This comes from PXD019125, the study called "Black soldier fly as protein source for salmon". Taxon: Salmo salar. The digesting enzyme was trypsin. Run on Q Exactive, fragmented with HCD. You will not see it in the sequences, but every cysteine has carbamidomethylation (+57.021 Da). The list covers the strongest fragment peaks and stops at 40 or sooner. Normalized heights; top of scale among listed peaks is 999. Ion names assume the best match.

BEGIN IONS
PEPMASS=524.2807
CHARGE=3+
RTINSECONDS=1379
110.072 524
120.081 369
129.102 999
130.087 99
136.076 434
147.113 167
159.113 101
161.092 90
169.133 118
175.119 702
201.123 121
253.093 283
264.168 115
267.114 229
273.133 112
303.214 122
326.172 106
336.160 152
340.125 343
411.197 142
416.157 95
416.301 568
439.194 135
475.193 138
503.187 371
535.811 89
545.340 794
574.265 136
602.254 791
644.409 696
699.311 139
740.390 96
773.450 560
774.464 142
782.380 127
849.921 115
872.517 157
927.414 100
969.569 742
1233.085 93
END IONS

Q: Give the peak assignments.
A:
545.340  y4
602.254  b5
969.569  y8
175.119  y1
644.409  y5
416.301  y3
773.450  y6
110.072  Imm-H
136.076  Imm-Y
503.187  internal-SDHY
340.125  internal-SDH
253.093  internal-DH
872.517  y7
411.197  a4
699.311  b6
574.265  a5
439.194  b4
303.214  y2
264.168  y4-H2O++
326.172  internal-PVE
159.113  a2
927.414  b8
416.157  internal-DHY

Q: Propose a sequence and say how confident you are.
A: VSDHYPVEVELKR (confident)

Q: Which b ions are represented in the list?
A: b4, b5, b6 and b8.

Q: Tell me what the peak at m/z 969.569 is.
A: m/z 969.569 is labelled y8, which refers to the last 8 residues (PVEVELKR), charge 1+.